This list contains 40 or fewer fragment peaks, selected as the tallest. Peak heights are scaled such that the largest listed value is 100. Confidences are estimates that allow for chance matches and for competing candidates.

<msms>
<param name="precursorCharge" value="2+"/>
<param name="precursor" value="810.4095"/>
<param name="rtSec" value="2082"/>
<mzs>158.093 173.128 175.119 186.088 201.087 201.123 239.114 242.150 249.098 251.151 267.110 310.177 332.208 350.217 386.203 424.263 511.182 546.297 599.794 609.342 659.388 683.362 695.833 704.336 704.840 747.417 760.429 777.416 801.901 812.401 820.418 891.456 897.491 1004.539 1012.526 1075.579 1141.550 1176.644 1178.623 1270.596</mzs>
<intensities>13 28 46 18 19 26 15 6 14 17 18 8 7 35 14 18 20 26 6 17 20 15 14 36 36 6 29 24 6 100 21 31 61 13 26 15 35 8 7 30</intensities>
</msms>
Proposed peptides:
  VLHEEDHTLGNSLR [very strong]
Modified residues: none | Mass error: -1.2 ppm | Cleavages seen: 9 of 13 | Source protein: DNA-directed RNA polymerases I and III subunit RPAC2 (POLR1D, P0DPB6) | Protein's organism: Homo sapiens | Neutral mass: 1618.804 Da | Order not shown by the fragments: V1-L2, G10-L13
What each peak is:
y1-NH3 158.093
internal-SL-CO 173.128
y1 175.119
internal-SL 201.123
internal-HT 239.114
internal-HE-H2O 249.098
internal-LH 251.151
internal-HE 267.110
b3-H2O 332.208
b3 350.217
internal-TLGN 386.203
y5 546.297
y6 659.388
y12-NH3++ 695.833
y12++ 704.336
y12++ 13C 704.840
y7 760.429
parent-NH3++ 801.901
y8 897.491
y9 1012.526
y10 1141.550
y11 1270.596

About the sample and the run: Organism(s): Homo sapiens. Recorded for this sample: strain: HEK-293; material: cells; method: Q Exactive shotgun LC-MS/MS. The experiment used HCD for fragmentation.